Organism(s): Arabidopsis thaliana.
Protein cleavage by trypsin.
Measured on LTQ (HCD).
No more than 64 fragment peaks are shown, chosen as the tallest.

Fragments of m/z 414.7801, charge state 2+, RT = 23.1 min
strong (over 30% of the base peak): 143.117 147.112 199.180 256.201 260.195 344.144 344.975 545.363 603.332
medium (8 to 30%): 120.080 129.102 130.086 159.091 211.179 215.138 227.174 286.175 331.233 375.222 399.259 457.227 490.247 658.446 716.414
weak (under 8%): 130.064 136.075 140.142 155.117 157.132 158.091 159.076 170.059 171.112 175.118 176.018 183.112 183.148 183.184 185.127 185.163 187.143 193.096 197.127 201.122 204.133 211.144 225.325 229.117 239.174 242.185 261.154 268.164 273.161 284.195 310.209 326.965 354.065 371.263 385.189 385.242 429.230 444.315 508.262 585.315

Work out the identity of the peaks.
147.112 is y(1) +K, 260.195 is y(2) +I, 331.233 is y(3) +A, 444.315 is y(4) +I, 545.363 is y(5) +T, 658.446 is y(6) +I, 171.112 is b(1) +(cam)-L, 284.195 is b(2) +I, 385.242 is b(3) +T, 129.102 is y(1)-H2O, 130.086 is y(1)-NH3, 242.185 is y(2)-H2O, 143.117 is a(1), 256.201 is a(2), 268.164 is int(TIA-H2O), 286.175 is int(TIA), 399.259 is int(ITIA)

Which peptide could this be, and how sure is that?
(cam)-LITIAIK, 0.85